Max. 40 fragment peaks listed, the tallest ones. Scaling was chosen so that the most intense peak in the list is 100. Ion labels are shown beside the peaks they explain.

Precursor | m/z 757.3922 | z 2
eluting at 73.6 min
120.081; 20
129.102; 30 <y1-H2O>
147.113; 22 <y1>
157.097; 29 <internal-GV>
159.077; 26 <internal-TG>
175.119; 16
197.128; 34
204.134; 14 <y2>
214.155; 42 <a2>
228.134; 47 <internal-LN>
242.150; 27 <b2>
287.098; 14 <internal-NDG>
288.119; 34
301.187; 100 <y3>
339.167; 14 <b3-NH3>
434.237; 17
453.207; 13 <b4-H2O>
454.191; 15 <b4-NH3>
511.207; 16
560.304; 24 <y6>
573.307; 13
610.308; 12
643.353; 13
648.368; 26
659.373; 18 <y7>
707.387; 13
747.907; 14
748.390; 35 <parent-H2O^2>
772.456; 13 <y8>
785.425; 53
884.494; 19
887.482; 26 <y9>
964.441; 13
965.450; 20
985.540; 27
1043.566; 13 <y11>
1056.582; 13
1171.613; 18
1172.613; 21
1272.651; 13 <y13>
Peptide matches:
1) QLNDGVDIVTGTPGK | 90%
Modified residues: none
Formula: C64H108N18O24
Precursor error: -5.6 ppm
Intensity explained: 56%
Bonds covered: 9 of 14
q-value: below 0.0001
From protein: ATP-dependent RNA helicase (NEMVEDRAFT_v1g199320, A7RMK9)
Position in protein: 349-363
Observed mass: 1512.770 Da

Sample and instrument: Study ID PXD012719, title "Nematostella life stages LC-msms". This sample is of Nematostella vectensis origin. Digested with trypsin. Instrument = Q Exactive; fragmentation = HCD.